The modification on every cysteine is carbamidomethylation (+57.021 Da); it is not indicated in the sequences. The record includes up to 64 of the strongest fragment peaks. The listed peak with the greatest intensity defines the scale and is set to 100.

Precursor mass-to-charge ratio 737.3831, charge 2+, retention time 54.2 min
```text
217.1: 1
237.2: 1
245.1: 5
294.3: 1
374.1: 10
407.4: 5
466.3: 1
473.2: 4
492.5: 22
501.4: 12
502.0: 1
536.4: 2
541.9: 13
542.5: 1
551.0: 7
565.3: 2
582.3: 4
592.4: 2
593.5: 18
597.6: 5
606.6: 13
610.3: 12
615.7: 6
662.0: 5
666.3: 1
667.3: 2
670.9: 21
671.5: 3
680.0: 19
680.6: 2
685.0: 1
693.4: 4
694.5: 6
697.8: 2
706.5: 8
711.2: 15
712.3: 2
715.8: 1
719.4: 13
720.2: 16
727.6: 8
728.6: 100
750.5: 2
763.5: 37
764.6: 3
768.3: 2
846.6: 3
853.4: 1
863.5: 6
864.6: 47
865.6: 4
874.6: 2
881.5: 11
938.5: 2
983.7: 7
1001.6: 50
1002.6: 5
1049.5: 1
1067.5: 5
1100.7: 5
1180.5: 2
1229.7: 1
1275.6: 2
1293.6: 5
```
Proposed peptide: DEEVHTGLGELLR[Label:13C(6)], high
Molecular formula: C56[13C]6H102N18O23
Precursor mass error: -3.4 ppm
Taxon: Mus musculus
Observed mass: 1472.752 Da
Order not shown by the fragments: none
Assigned peaks: a2 (217.1) | b2 (245.1) | b3 (374.1) | y3 (407.4) | b4 (473.2) | y9-H2O²⁺ (492.5) | y9²⁺ (501.4) | y4 (536.4) | y10-H2O²⁺ (541.9) | y10²⁺ (551.0) | a5 (582.3) | y5 (593.5) | y11-H2O²⁺ (606.6) | b5 (610.3) | y12-H2O²⁺ (670.9) | y12²⁺ (680.0) | b6-H2O (693.4) | y6 (706.5) | b6 (711.2) | b6 isotope (712.3) | prec-H2O²⁺ (728.6) | y7 (763.5) | y7 isotope (764.6) | b7 (768.3) | y8-H2O (846.6) | b8-H2O (863.5) | y8 (864.6) | y8 isotope (865.6) | b8 (881.5) | y9-H2O (983.7) | y9 (1001.6) | y9 isotope (1002.6) | b10-H2O (1049.5) | b10 (1067.5) | y10 (1100.7) | b11 (1180.5) | b12 (1293.6)

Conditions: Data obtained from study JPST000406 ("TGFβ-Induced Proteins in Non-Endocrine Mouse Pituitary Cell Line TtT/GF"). Taxonomy: Mus musculus. The sample: strain: TtT/GF; material: cultured cells; silac mix: vehicle (light) and TGFβ (heavy); fraction: fraction 2. Enzyme: trypsin. Acquisition instrument: LTQ Orbitrap. Fragment m/z values are accurate only to about 0.5.